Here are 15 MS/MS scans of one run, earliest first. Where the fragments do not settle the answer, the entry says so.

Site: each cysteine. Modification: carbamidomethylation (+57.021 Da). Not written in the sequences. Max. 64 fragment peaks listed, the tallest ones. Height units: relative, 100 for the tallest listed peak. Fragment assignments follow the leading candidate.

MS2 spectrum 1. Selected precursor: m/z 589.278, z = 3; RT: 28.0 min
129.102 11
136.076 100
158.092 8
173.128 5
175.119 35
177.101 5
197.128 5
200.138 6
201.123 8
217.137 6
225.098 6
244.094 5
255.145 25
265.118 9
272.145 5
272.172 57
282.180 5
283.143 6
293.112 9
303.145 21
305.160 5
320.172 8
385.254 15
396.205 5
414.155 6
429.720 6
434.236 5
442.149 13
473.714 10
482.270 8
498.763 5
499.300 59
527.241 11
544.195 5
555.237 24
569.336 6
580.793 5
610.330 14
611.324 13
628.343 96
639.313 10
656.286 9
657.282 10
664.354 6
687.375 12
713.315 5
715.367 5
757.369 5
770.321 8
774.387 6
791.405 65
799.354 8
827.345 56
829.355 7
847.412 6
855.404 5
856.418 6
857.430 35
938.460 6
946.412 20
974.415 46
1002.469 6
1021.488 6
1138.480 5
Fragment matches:
* 175.12 = y1 +R
* 272.17 = y2 +P
* 385.25 = y3 +I
* 499.30 = y4 +N
* 628.34 = y5 +E
* 791.41 = y6 +Y
* 396.21 = y6++
* 938.46 = y7 +F
* 774.39 = y14++
* 442.15 = b4
* 555.24 = b5 +I
* 656.29 = b6 +T
* 713.32 = b7 +G
* 770.32 = b8 +G
* 827.35 = b9 +G
* 974.42 = b10 +F
* 158.09 = y1-NH3
* 255.15 = y2-NH3
* 482.27 = y4-NH3
* 610.33 = y5-H2O
* 611.32 = y5-NH3
* 414.16 = a4
* 527.24 = a5
* 799.35 = a9
* 225.10 = int(SH)
* 244.09 = int(EN)
* 265.12 = int(YE-CO)
* 293.11 = int(YE)
* 136.08 = immonium Y
Plausible peptides:
1) GCSHITGGGFYENIPR as its M+1 isotope - confident
Bonds covered: 13 of 15
Order not fixed by the main ion series: G1-C2, S3-H4

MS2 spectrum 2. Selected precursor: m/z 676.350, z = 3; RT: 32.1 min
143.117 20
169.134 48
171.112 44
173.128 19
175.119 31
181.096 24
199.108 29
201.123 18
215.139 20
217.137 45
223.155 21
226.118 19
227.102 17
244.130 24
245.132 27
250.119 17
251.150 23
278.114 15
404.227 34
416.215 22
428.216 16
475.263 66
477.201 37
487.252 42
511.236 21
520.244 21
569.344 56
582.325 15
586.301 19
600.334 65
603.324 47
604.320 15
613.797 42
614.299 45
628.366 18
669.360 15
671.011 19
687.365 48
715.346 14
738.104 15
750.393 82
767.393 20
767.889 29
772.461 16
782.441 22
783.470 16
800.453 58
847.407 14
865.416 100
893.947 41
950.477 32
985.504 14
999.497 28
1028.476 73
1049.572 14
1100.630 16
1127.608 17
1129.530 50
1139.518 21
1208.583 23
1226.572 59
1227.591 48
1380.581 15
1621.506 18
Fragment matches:
* 175.12 = y1 +R
* 404.23 = y4 +SAA
* 475.26 = y5 +A
* 603.32 = y6 +Q
* 750.39 = y7 +F
* 865.42 = y8 +D
* 1028.48 = y9 +Y
* 1129.53 = y10 +T
* 1226.57 = y11 +P
* 613.80 = y11++
* 201.12 = b2 +SI
* 687.37 = b7
* 800.45 = b8 +I
* 586.30 = y6-NH3
* 847.41 = y8-H2O
* 1208.58 = y11-H2O
* 669.36 = b7-H2O
* 782.44 = b8-H2O
* 767.39 = b14-H2O++
* 767.89 = b14-NH3++
* 173.13 = a2
* 772.46 = a8
* 171.11 = int(PT-CO)
* 181.10 = int(PT-H2O)
* 199.11 = int(PT)
* 416.22 = int(KETG)
* 477.20 = int(PTYD)
* 614.30 = y11++ M+1
Plausible peptides:
1) SIKETGAIPTYDFQASAAR as its M+1 isotope - confident
Bonds covered: 11 of 18
Order not fixed by the main ion series: S1-I2, K3-A7, S16-A18

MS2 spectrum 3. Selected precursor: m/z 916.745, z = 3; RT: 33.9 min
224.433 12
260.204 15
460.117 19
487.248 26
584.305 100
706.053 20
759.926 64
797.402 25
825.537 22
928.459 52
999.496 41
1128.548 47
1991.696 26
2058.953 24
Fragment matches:
* 487.25 = y5
* 584.31 = y6 +P
* 797.40 = y8 +NV
* 928.46 = y9 +M
* 999.50 = y10 +A
* 1128.55 = y11 +E
Plausible peptides:
1) ASNKYEYTGQMSCVEAMNVPGEGPK as its M+1 isotope - probable
Bonds covered: 6 of 24
Order not fixed by the main ion series: A1-V14, N18-V19, G21-K25

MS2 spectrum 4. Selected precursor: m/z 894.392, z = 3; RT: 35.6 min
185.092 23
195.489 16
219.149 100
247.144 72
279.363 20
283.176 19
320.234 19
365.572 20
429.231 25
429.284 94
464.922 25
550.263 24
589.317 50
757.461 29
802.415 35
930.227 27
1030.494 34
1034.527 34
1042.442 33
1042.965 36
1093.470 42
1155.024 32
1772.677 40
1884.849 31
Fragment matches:
* 429.28 = y4
* 589.32 = y5 +C
* 1042.97 = y19++
* 1093.47 = y20++ +T
* 247.14 = b2 +FV
* 219.15 = a2
* 283.18 = int(PGK)
Plausible peptides:
1) FVM(ox)TTTVLDCTGCGSCAN(deam)VCPGKK as its M+1 isotope - possible

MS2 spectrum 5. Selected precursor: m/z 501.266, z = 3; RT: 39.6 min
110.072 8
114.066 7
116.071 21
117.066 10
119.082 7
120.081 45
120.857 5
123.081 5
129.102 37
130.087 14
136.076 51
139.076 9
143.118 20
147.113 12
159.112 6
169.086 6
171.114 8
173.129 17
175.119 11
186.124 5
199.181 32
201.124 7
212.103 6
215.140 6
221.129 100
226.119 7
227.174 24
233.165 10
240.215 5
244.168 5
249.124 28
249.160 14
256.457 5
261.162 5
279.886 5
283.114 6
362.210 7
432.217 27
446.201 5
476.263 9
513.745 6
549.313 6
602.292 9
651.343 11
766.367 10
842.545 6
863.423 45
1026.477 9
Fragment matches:
* 147.11 = y1 +K
* 651.34 = y5
* 766.37 = y6 +D
* 863.42 = y7 +P
* 432.22 = y7++
* 1026.48 = y8 +Y
* 513.75 = y8++
* 249.12 = b2 +TF
* 362.21 = b3 +I
* 129.10 = y1-H2O
* 130.09 = y1-NH3
* 221.13 = a2
* 199.18 = int(IL-CO)
* 227.17 = int(IL)
* 602.29 = int(PDFNK)
* 120.08 = immonium F
* 136.08 = immonium Y
Plausible peptides:
1) TFILYPDFNKDK as its M+1 isotope - confident
Bonds covered: 7 of 11
Order not fixed by the main ion series: T1-F2, F8-D11

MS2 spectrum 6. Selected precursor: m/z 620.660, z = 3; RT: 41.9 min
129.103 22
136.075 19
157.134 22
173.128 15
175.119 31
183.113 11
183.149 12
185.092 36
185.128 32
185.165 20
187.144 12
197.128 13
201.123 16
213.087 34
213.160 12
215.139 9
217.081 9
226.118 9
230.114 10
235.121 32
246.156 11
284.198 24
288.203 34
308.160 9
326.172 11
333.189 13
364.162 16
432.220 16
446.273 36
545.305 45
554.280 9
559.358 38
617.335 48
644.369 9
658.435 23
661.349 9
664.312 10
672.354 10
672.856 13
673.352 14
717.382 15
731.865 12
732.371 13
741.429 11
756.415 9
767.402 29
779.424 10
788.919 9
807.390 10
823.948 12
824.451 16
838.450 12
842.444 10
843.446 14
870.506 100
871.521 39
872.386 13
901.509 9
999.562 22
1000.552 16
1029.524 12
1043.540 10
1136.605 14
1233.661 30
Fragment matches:
* 175.12 = y1 +R
* 288.20 = y2 +L
* 559.36 = y5 +SAL
* 870.51 = y8 +PDV
* 1136.61 = y10 +HE
* 1233.66 = y11 +P
* 617.34 = y11++
* 767.40 = y14++ +TAQ
* 823.95 = y15++ +L
* 213.09 = b2 +DP
* 326.17 = b3 +L
* 672.35 = y12-H2O++
* 672.86 = y12-NH3++
* 308.16 = b3-H2O
* 185.09 = a2
* 157.13 = int(AL-CO)
* 185.13 = int(AL)
* 187.14 = int(LT-CO)
* 197.13 = int(LT-H2O)
* 215.14 = int(LT)
* 226.12 = int(QP)
* 235.12 = int(PH)
* 364.16 = int(PHE)
* 673.35 = y12-NH3++ M+1
* 824.45 = y15++ M+1
Plausible peptides:
1) DPLTAQPHEPDVSALLR as its M+1 isotope - confident
Bonds covered: 8 of 16
Order not fixed by the main ion series: D1-P2, T4-Q6, H8-E9, P10-V12, S13-L15

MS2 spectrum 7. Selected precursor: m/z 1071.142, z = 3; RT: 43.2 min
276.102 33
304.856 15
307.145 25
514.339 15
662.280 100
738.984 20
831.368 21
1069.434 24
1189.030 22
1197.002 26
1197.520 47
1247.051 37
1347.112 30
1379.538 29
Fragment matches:
* 307.15 = y2 +CK
* 662.28 = y5 +PEE
* 1379.54 = y12
* 1197.00 = y23++
* 276.10 = b3 +GMS
Plausible peptides:
1) GMSIEAEVGSIGGEEDGVIGKGECADPEECK as its M+2 isotope - possible

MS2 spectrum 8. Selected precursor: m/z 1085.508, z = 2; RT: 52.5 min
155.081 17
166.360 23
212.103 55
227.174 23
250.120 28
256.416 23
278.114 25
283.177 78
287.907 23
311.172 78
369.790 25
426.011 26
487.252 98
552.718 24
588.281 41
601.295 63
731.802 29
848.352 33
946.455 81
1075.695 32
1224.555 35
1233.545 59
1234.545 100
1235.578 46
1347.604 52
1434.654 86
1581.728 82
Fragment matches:
* 487.25 = y5
* 848.35 = y8 +MDN(deam)
* 1234.55 = y12
* 1347.60 = y13 +L
* 1434.65 = y14 +S
* 1581.73 = y15 +F
* 946.46 = y19++
* 278.11 = b2 +YN
* 588.28 = b6
* 250.12 = a2
* 155.08 = int(PG)
* 212.10 = int(NP)
* 311.17 = int(PGGV)
Plausible peptides:
1) YNPGGVFSLGTDIMDN(deam)PGDAK as its M+1 isotope - probable
Bonds covered: 7 of 20
Order not fixed by the main ion series: Y1-N2, P3-V6, G10-I13, M14-N16, P17-K21

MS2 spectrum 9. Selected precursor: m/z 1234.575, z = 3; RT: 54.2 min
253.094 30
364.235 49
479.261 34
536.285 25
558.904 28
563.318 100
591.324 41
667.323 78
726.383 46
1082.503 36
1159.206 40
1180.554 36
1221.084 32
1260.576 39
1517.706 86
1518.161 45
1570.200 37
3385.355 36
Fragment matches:
* 563.32 = y5
* 726.38 = y6 +Y
* 1260.58 = y22++
* 364.24 = b3 +LLH
* 479.26 = b4 +D
* 536.29 = b5 +G
* 667.32 = b6 +M
* 1180.55 = b11
* 1221.08 = b23++
* 253.09 = int(HD)
Plausible peptides:
1) LLHDGMPSTEVNLKDAAAGEN(deam)FEWTDMYPTFAK as its M+2 isotope - likely
2) LLHDGMPSTEVN(deam)LKDAAAGENFEWTDMYPTFAK as its M+2 isotope - unlikely

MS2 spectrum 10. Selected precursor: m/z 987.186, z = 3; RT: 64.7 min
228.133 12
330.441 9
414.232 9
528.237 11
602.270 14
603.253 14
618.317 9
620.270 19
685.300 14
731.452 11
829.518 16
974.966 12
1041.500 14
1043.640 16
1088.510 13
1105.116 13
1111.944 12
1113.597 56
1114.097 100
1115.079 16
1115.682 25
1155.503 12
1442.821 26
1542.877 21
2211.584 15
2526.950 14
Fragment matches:
* 829.52 = y8
* 1043.64 = y10 +TI
* 1442.82 = y14
* 1113.60 = y22++
* 620.27 = b6
* 414.23 = y4-H2O
* 602.27 = b6-H2O
* 603.25 = b6-NH3
* 1114.10 = y22++ M+1
Plausible peptides:
1) AINSSM(ox)LPADAGCIVDNVATIVAVKDAVK as its M+1 isotope - possible

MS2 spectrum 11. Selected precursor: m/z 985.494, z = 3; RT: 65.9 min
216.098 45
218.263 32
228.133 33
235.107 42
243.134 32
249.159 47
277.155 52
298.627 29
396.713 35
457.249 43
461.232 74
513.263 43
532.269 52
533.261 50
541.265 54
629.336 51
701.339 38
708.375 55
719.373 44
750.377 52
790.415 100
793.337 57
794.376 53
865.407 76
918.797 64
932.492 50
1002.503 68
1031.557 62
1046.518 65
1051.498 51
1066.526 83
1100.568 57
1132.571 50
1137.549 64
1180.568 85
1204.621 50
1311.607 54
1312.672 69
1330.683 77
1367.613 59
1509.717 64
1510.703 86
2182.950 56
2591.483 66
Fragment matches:
* 461.23 = y4
* 532.27 = y5 +A
* 865.41 = y8 +SM(ox)V
* 533.26 = y10++ +TV
* 1367.61 = y13 +GMN
* 1509.72 = y15 +AA
* 719.37 = b7
* 790.42 = b8 +A
* 1330.68 = b13
* 1312.67 = b13-H2O
* 541.27 = int(PTDNL)
Plausible peptides:
1) GKADAIYAPTDNLIAAGMNTVSM(ox)VANEAK as its M+2 isotope - probable
Bonds covered: 9 of 28
Order not fixed by the main ion series: G1-Y7, P9-L13, G17-N19, T20-V21, S22-V24, N26-K29

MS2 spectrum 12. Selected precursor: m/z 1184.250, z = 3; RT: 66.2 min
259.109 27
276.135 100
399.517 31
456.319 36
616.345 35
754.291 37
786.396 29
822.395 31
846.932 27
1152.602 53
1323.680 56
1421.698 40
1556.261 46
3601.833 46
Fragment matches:
* 456.32 = y4
* 616.35 = y5 +C
* 1152.60 = y9
* 1323.68 = y11 +GN
* 1421.70 = y23++
* 1556.26 = y26++ +PTA
* 276.14 = b2 +FQ
* 259.11 = b2-NH3
Plausible peptides:
1) FQYPTAIFQGYYFEIDN(deam)KGNPYYICPVLK as its M+1 isotope - possible
2) FQYPTAIFQ(deam)GYYFEIDNKGNPYYICPVLK as its M+1 isotope - unlikely
3) FQYPTAIFQGYYFEIDNKGNPYYICPVLK as its M+2 isotope - unlikely

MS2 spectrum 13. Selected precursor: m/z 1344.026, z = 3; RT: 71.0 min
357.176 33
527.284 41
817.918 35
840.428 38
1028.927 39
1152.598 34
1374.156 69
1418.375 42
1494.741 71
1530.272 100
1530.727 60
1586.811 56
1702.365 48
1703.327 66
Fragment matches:
* 1152.60 = y10
* 1374.16 = y24++
* 1494.74 = y27++ +AGI
* 1530.27 = y28++ +A
* 1586.81 = y29++ +L
* 357.18 = b4
* 527.28 = b6 +LG
* 840.43 = b9-H2O
Plausible peptides:
1) AVADLGVTMLAAGIGNIHGKYPENWEGLSFETLDAIQ(deam)K - unlikely
2) AVADLGVTMLAAGIGNIHGKYPEN(deam)WEGLSFETLDAIQK - unlikely
3) AVADLGVTMLAAGIGN(deam)IHGKYPENWEGLSFETLDAIQK - unlikely

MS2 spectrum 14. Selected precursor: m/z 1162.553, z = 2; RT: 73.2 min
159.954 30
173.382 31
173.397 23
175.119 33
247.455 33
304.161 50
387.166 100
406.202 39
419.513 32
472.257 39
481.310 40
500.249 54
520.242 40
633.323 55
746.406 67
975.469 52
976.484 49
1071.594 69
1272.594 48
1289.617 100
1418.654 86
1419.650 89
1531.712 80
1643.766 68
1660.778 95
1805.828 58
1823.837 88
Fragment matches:
* 175.12 = y1 +R
* 304.16 = y2 +E
* 520.24 = y4 +SE
* 633.32 = y5 +L
* 746.41 = y6 +I
* 975.47 = y8 +ND
* 1289.62 = y10 +QW
* 1418.65 = y11 +E
* 1531.71 = y12 +L
* 1660.78 = y13 +E
* 1823.84 = y14 +Y
* 387.17 = b3 +AEW
* 500.25 = b4 +L
* 1272.59 = y10-NH3
* 1643.77 = y13-NH3
* 1805.83 = y14-H2O
* 472.26 = a4
* 1419.65 = y11 M+1
Plausible peptides:
1) AEWLYELEQWNDILSEER as its M+1 isotope - confident
Bonds covered: 12 of 17
Order not fixed by the main ion series: A1-W3, Q9-W10, N11-D12, S15-E16

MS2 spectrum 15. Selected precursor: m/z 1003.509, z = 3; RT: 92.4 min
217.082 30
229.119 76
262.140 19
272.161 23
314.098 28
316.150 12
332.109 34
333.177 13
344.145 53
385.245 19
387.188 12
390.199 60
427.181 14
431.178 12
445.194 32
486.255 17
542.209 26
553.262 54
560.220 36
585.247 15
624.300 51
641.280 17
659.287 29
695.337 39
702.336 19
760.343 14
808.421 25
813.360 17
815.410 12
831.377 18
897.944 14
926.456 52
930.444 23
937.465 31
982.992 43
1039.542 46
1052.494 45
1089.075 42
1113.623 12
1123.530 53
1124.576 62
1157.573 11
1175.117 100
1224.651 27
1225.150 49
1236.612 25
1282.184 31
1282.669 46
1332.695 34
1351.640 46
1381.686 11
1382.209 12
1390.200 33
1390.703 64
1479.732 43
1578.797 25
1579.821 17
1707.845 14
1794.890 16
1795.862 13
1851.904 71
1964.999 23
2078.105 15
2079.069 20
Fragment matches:
* 262.14 = y2 +DK
* 333.18 = y3 +A
* 390.20 = y4 +G
* 553.26 = y5 +Y
* 624.30 = y6 +A
* 695.34 = y7 +A
* 808.42 = y8 +L
* 937.47 = y9 +E
* 1052.49 = y10 +D
* 1123.53 = y11 +A
* 1236.61 = y12 +L
* 1351.64 = y13 +D
* 1479.73 = y14 +K
* 1578.80 = y15 +V
* 1707.85 = y16 +E
* 1794.89 = y17 +S
* 897.94 = y17++
* 1851.90 = y18 +G
* 926.46 = y18++
* 1965.00 = y19 +I
* 982.99 = y19++
* 1039.54 = y20++ +L
* 1089.08 = y21++ +V
* 1175.12 = y23++ +TA
* 1224.65 = y24++ +V
* 1332.70 = y26++ +TD
* 1390.20 = y27++ +D
* 229.12 = b2 +DL
* 344.15 = b3 +D
* 445.19 = b4 +T
* 560.22 = b5 +D
* 659.29 = b6 +V
* 760.34 = b7 +T
* 831.38 = b8 +A
* 930.44 = b9 +V
* 1381.69 = y27-NH3++
* 427.18 = b4-H2O
* 542.21 = b5-H2O
* 641.28 = b6-H2O
* 813.36 = b8-H2O
* 1282.67 = b13-H2O
* 316.15 = a3
* 217.08 = int(DT)
* 272.16 = int(VTA)
* 314.10 = int(DTD-H2O)
* 332.11 = int(DTD)
* 385.25 = int(TAVL)
* 387.19 = int(DVTA)
* 431.18 = int(DTDV)
* 1225.15 = y24++ M+1
* 1390.70 = y27++ M+1
Plausible peptides:
1) DLDTDVTAVLIGSEVKDLADELAAYGADK as its M+1 isotope - confident
Bonds covered: 26 of 28
Order not fixed by the main ion series: D1-L2, D28-K29

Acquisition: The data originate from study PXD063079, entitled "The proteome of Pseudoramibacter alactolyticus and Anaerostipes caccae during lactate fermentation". Species in the dataset: Anaerostipes caccae and Pseudoramibacter alactolyticus. Proteomics of the chain-elongating bacteria Pseudoramibacter alactolyticus and Anaerostipes caccae grown on lactate with added acetate. For P. alactolyticus, the effect of leaving out acetate on the soluble proteome was also tested by comparing cultures grown on lactate with and without acetate. Experimental condition: material: cells; time: mid-exponential phase. Enzyme: trypsin. Spectra were acquired by HCD fragmentation; the instrument was Q Exactive.